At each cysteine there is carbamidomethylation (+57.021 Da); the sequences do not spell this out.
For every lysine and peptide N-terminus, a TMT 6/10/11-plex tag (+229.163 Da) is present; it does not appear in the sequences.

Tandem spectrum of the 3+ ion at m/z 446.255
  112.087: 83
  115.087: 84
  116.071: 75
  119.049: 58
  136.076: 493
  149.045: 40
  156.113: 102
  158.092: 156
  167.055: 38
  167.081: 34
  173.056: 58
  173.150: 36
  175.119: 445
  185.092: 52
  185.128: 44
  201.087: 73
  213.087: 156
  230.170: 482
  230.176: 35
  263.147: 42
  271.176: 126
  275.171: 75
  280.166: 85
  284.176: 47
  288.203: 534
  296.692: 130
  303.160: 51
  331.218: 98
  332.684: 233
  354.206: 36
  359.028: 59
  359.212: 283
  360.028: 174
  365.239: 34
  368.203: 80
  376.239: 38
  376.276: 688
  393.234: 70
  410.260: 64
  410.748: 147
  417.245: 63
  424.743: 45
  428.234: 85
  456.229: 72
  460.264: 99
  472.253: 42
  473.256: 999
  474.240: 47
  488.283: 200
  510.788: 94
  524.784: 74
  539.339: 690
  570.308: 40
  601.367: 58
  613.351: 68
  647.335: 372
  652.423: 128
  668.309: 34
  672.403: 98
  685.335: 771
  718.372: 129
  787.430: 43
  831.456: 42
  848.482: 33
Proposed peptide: ENPDIYK
Certainty: very likely, 95%
Alternative assignments: none found
PTMs: only the fixed ones
Matched intensity: 50%
Bond coverage: 6 of 6
Species: Homo sapiens
Observed mass: 1335.743 Da
Peaks accounted for:
136.076,immonium Y
185.092,internal PD-28
213.087,internal PD
230.170,cleaved tag
331.218,a1
359.212,b1
376.276,y1
456.229,b2-17
473.256,b2
539.339,y2
570.308,b3
652.423,y3
668.309,b4-17
685.335,b4
Probably mixed in: YRDAIAEIR (3+, m/z 445.92): y1 175.119, y2 288.203, y3 417.245, y4 488.283, y5 601.367, y6 672.403, y7 787.430, b5 848.482

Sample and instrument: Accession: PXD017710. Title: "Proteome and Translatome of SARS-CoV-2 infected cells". Source species: Homo sapiens. Conditions of this sample: run type: fraction series; material: cells; fraction: 2. Proteins were digested with trypsin. Data were collected with HCD fragmentation on Q Exactive HF.